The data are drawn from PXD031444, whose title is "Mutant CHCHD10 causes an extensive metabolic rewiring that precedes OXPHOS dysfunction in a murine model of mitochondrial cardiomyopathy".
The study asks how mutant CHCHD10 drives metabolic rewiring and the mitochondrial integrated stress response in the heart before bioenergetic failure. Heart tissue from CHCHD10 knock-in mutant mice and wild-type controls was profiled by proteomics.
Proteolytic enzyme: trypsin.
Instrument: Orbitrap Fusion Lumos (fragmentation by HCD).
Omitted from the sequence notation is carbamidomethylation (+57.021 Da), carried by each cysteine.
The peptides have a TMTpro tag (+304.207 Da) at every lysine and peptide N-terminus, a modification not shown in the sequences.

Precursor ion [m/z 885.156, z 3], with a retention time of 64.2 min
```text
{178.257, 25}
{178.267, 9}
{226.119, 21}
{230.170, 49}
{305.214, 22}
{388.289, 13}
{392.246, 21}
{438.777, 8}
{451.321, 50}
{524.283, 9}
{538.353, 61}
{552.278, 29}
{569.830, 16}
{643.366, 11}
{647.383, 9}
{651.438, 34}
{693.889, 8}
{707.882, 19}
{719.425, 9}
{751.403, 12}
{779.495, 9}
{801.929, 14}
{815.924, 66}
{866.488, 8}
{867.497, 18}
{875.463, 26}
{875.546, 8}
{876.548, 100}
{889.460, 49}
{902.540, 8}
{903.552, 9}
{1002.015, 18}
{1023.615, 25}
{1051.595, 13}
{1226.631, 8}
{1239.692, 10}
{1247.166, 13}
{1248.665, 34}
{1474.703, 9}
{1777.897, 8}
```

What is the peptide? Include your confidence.
SCPGKFESEFPQISK, 0.99

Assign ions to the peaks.
451.321,y1
538.353,y2
651.438,y3
779.495,y4
876.548,y5
438.777,y5^2+
1023.615,y6
1239.692,y8
1051.595,y13^2+
392.246,b1
552.278,b2
569.830,b5^2+
643.366,b6^2+
707.882,b7^2+
751.403,b8^2+
815.924,b9^2+
1777.897,b10
889.460,b10^2+
1002.015,b12^2+
524.283,a2
226.119,int(PQ)
305.214,tag ion

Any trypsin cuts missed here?
1 skipped, after K5.

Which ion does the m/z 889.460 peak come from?
The peak at m/z 889.460 belongs to b10^2+, i.e. the first 10 residues (SCPGKFESEF), charge 2+.

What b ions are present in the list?
b1, b2, b5, b6, b7, b8, b9, b10 and b12.